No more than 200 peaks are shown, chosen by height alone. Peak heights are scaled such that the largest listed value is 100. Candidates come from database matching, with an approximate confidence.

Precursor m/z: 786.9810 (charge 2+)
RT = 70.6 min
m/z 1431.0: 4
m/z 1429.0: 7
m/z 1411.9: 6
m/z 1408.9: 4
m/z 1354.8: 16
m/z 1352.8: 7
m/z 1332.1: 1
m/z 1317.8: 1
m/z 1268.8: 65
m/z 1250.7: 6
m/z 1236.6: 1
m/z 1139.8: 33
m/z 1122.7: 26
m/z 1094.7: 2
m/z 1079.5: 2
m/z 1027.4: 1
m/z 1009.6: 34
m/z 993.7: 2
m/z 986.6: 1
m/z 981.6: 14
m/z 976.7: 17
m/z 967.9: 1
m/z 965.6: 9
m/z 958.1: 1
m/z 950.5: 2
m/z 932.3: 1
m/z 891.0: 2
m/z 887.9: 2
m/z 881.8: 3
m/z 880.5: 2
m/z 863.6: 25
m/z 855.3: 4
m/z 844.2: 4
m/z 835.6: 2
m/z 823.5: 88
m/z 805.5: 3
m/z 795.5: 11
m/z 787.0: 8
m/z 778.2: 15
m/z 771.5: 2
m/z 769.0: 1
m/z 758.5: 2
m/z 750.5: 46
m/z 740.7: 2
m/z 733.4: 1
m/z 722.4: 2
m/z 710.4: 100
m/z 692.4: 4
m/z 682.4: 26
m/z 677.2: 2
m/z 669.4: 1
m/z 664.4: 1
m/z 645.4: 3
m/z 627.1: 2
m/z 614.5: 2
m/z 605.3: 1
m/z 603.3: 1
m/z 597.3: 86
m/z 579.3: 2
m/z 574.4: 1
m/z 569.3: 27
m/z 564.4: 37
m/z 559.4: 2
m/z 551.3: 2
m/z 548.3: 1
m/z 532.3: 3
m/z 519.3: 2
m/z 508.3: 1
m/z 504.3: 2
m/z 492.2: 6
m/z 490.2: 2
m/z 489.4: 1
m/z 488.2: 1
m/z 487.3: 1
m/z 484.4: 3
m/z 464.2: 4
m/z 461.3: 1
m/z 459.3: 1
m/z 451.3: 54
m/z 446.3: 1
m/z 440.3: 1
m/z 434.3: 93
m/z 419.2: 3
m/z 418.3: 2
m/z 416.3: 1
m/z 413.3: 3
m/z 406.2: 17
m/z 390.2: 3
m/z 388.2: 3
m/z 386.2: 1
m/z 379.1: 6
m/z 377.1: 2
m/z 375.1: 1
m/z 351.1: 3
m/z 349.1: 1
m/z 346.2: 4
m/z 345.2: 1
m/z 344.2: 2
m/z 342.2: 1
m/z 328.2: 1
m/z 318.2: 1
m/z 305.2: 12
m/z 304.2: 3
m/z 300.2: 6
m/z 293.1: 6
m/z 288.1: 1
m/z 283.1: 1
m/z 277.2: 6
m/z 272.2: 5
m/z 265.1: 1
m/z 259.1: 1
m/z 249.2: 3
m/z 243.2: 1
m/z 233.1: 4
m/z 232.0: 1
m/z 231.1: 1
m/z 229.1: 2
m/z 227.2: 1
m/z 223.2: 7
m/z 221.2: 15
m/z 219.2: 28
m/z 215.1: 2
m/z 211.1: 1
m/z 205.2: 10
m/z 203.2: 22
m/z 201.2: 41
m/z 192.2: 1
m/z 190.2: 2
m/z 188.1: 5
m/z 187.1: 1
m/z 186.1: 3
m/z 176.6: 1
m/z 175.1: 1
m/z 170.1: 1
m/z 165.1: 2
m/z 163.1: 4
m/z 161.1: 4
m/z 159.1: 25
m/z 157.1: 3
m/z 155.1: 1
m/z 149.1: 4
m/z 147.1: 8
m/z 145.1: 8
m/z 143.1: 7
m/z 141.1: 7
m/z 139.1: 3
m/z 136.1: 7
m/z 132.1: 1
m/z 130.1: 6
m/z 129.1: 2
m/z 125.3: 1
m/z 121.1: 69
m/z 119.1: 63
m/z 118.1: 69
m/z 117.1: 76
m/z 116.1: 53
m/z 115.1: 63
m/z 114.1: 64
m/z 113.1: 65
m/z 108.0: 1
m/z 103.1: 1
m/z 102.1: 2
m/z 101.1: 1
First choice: [iTRAQ8plex]-EYLLWLK[iTRAQ8plex]
Reliability: 95%
Competing matches: -
PTMs: an iTRAQ 8-plex tag on the N-terminus and an iTRAQ 8-plex tag on K7; Calculated monoisotopic mass: 1571.9537 Da; Precursor error: -4.0 ppm; Matched intensity: 43%; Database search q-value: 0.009; Measured neutral mass: 1571.947 Da
Assignments: 136.1 imm Y, 159.1 imm W, 406.2 a1, 434.3 b1, 451.3 y1, 564.4 y2, 569.3 a2, 579.3 b2-H2O, 597.3 b2, 682.4 a3, 692.4 b3-H2O, 710.4 b3, 750.5 y3, 778.2 parent-H2O^2+, 795.5 a4, 805.5 b4-H2O, 823.5 b4, 863.6 y4, 976.7 y5, 981.6 a5, 1009.6 b5, 1122.7 b6 or y6-NH3, 1139.8 y6

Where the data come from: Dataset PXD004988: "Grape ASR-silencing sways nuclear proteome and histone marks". The analysed material came from Vitis vinifera. Sample conditions: strain: 41B embryogenic cell line; material: nuclei of embryogenic suspension cells; medium: half-strength MS medium with glycerol, maltose and naphthoxyacetic acid; extract: NaCl fraction (nucleosolic proteins); itraq mix: wild type (4 channels) and VvMSA-RNAi (4 channels). The protease here was trypsin. Analysis was carried out on LTQ Orbitrap Velos. Expect fragment mass errors of up to 0.5 m/z.